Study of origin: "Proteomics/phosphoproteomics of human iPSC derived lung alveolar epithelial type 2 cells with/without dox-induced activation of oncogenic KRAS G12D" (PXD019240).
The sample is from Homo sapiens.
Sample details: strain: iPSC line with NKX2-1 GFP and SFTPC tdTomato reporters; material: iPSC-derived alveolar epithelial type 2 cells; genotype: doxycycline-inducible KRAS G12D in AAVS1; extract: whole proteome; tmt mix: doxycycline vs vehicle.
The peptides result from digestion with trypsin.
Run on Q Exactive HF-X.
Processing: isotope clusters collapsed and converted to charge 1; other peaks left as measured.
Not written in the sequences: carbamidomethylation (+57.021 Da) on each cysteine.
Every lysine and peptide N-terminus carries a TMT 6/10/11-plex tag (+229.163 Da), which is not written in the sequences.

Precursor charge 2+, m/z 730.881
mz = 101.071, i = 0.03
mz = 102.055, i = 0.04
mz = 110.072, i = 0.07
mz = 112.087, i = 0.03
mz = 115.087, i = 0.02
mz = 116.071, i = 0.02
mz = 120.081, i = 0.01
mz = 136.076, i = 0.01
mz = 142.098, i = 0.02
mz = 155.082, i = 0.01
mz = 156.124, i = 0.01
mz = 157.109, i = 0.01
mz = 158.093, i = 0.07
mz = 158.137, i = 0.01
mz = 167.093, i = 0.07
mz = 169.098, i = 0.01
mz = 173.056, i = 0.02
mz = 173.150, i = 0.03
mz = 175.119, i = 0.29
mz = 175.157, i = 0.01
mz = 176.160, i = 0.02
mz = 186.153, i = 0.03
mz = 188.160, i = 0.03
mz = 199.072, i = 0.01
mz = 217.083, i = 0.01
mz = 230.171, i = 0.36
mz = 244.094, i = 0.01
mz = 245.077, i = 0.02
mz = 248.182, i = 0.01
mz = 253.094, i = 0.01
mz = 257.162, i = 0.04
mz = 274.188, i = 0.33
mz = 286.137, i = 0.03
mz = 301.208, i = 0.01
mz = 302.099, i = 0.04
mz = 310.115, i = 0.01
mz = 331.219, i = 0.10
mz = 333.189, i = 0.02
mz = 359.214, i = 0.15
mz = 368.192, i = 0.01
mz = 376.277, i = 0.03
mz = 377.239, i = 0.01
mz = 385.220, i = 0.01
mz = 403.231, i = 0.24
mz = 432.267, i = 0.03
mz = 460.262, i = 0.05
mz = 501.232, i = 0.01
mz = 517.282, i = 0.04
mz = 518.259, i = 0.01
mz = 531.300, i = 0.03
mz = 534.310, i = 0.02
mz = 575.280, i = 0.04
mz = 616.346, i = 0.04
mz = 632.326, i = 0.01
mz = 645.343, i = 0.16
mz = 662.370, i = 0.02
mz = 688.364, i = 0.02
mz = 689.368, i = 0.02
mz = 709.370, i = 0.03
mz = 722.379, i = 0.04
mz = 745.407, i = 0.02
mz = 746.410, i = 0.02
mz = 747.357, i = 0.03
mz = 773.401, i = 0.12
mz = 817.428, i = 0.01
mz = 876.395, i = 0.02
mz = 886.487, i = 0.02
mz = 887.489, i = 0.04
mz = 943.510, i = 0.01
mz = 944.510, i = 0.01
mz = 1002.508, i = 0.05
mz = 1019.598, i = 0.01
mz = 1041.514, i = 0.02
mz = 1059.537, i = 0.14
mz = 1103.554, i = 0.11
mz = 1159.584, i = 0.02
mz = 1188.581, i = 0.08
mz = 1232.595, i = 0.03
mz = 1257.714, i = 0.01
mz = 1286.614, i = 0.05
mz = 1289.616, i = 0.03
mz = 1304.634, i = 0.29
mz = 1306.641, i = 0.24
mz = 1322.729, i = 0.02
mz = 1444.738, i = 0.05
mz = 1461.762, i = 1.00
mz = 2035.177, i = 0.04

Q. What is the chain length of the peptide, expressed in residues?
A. 11 residues in total.

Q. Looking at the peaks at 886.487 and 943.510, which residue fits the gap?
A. The gap is 57.023, which matches glycine (G), residue mass 57.021.

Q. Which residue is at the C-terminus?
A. Arginine, i.e. R.

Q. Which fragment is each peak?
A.
| m/z | ion |
|---|---|
| 101.071 | Q immonium |
| 102.055 | E immonium |
| 112.087 | R-NH3 immonium |
| 157.109 | y1-H2O |
| 158.093 | y1-NH3 |
| 175.119 | y1 |
| 230.171 | cleaved tag |
| 257.162 | y2-NH3 |
| 274.188 | y2 |
| 302.099 | internal-GDE |
| 331.219 | a1 |
| 359.214 | b1 |
| 385.220 | y3-H2O |
| 403.231 | y3 |
| 432.267 | a2 |
| 460.262 | b2 |
| 501.232 | y4-NH3 |
| 517.282 | b3 |
| 518.259 | y4 |
| 575.280 | y5 |
| 645.343 | b4 |
| 688.364 | y6 |
| 745.407 | a5 |
| 773.401 | b5 |
| 886.487 | b6 |
| 943.510 | b7 |
| 1041.514 | b8-NH3 |

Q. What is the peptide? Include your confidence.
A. ETGQQIGDEVR (confidence 99%)

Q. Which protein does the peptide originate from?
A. Egl nine homolog 1 (EGLN1, Q9GZT9), residues 217 to 227.

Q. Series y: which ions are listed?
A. y1, y2, y3, y4, y5 and y6.

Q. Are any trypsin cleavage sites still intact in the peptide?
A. Missed sites: 0.

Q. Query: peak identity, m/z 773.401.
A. The ion b5 accounts for m/z 773.401: the first 5 residues (ETGQQ), charge 1+.